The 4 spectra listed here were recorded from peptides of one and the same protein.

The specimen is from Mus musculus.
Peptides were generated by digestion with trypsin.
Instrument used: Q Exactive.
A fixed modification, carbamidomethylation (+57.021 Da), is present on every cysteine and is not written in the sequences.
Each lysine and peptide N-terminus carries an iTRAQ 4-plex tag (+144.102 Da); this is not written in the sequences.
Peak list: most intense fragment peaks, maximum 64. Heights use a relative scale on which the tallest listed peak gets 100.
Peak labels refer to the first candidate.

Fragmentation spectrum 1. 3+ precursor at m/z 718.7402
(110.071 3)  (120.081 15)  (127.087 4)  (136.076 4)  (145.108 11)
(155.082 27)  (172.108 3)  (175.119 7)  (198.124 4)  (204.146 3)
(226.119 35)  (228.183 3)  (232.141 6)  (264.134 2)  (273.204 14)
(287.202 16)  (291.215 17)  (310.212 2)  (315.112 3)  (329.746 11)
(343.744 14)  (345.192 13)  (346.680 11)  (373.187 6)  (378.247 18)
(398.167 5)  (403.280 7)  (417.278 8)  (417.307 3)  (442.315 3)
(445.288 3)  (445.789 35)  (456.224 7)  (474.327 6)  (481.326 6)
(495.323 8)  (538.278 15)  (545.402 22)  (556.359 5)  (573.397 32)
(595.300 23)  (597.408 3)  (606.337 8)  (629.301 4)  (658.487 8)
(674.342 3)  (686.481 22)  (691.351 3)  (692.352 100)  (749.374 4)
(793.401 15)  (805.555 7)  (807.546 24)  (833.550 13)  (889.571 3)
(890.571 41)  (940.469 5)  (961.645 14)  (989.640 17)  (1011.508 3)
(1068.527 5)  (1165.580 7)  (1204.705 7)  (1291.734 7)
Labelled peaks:
  291.215 y1
  378.247 y2
  538.278 y3
  595.300 y4
  692.352 y5
  346.680 y5++
  793.401 y6
  940.469 y7
  1011.508 y8
  1068.527 y9
  1165.580 y10
  417.307 b1
  474.327 b2
  573.397 b3
  287.202 b3++
  686.481 b4
  343.744 b4++
  833.550 b5
  417.278 b5++
  890.571 b6
  445.789 b6++
  989.640 b7
  495.323 b7++
  273.204 y1-H2O
  674.342 y5-H2O
  545.402 a3
  658.487 a4
  805.555 a5
  961.645 a7
  127.087 int(PG-CO)
  155.082 int(PG)
  226.119 int(PGA)
  315.112 int(PGC)
  373.187 int(PGAF)
  120.081 Imm-F
  145.108 cleaved tag
Top candidate: KGVLFGVPGAFTPGCSK (99%)

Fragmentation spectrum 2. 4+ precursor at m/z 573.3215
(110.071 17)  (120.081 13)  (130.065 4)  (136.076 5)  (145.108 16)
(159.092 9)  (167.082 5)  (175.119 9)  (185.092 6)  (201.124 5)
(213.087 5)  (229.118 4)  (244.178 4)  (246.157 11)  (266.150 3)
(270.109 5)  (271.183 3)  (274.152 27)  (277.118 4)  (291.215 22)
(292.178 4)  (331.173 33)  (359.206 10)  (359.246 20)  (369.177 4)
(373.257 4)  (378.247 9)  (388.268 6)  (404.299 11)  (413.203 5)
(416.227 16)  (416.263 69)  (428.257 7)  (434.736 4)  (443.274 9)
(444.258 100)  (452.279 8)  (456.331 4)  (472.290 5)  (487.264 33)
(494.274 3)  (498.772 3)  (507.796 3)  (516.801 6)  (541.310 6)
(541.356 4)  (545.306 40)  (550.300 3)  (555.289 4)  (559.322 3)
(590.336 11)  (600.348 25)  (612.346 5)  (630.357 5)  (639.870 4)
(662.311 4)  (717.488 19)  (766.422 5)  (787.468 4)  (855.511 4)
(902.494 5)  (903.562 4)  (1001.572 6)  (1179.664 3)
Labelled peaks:
  291.215 y1
  717.488 y4
  359.246 y4++
  452.279 y6++
  516.801 y7++
  1179.664 y8
  590.336 y8++
  639.870 y9++
  244.178 b1
  416.227 b3
  487.264 b4
  600.348 b5
  443.274 y6-H2O++
  507.796 y7-H2O++
  766.422 b7-H2O
  413.203 int(PSVE)
  120.081 Imm-F
  145.108 cleaved tag
Top candidate: VGDAIPSVEVFEGEPGKK (99%)

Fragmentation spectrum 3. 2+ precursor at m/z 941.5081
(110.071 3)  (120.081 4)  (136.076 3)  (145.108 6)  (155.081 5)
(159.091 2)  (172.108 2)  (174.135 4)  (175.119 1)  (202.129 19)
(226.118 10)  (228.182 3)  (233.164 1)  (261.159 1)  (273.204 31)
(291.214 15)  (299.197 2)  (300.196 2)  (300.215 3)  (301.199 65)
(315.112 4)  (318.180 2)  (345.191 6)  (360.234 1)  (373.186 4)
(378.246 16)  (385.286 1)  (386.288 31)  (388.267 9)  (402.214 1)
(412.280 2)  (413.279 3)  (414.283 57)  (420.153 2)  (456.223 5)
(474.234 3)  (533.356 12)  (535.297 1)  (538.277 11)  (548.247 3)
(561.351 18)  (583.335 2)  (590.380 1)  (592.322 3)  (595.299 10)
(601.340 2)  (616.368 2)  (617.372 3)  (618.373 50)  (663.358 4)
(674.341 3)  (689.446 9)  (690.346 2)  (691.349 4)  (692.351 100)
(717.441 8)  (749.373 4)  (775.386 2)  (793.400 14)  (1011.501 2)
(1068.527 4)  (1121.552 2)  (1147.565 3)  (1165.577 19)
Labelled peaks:
  291.214 y1
  378.246 y2
  538.277 y3
  595.299 y4
  692.351 y5
  793.400 y6
  1011.501 y8
  1068.527 y9
  1165.577 y10
  202.129 b1
  301.199 b2
  414.283 b3
  561.351 b4
  618.373 b5
  717.441 b6
  360.234 y2-H2O
  674.341 y5-H2O
  775.386 y6-H2O
  1147.565 y10-H2O
  174.135 a1
  273.204 a2
  386.288 a3
  533.356 a4
  590.380 a5
  689.446 a6
  155.081 int(PG)
  226.118 int(PGA)
  233.164 int(LF-CO)
  261.159 int(LF)
  315.112 int(PGC)
  318.180 int(LFG)
  373.186 int(PGAF)
  474.234 int(PGAFT)
  120.081 Imm-F
  145.108 cleaved tag
Top candidate: GVLFGVPGAFTPGCSK (99%)

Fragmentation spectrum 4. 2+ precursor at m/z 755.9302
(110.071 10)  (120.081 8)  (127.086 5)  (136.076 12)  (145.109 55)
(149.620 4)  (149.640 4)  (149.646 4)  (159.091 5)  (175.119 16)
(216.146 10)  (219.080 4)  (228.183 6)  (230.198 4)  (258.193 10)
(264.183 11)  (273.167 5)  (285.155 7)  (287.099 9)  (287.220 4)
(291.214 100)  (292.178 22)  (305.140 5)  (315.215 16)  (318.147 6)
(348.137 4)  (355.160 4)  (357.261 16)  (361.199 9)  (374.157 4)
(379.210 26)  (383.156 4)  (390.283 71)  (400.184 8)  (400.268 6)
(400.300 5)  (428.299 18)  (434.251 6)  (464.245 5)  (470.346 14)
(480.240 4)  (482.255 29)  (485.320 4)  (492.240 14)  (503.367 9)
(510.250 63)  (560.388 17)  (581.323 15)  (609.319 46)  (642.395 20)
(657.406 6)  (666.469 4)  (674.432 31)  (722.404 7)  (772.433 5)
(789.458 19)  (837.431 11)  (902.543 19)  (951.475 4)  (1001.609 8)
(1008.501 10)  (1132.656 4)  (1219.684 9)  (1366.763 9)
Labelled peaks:
  291.214 y1
  390.283 y2
  503.367 y3
  560.388 y4
  674.432 y5
  789.458 y6
  902.543 y7
  1001.609 y8
  1132.656 y9
  1219.684 y10
  292.178 b1
  379.210 b2
  510.250 b3
  609.319 b4
  722.404 b5
  837.431 b6
  951.475 b7
  1008.501 b8
  657.406 y5-NH3
  772.433 y6-NH3
  361.199 b2-H2O
  492.240 b3-H2O
  264.183 a1
  482.255 a3
  581.323 a4
  219.080 int(SM)
  285.155 int(NGI)
  287.099 int(DNG)
  318.147 int(SMV)
  400.184 int(IDNG)
  120.081 Imm-F
  145.109 cleaved tag
Top candidate: FSMVIDNGIVK (99%)

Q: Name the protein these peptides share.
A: Peroxiredoxin-5, mitochondrial (Prdx5, P99029).

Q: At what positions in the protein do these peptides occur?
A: VGDAIPSVEVFEGEPGKK (54-71), KGVLFGVPGAFTPGCSK (82-98), GVLFGVPGAFTPGCSK (83-98), FSMVIDNGIVK (177-187).

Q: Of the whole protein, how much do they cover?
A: A total of 46 of 210 residues (22%).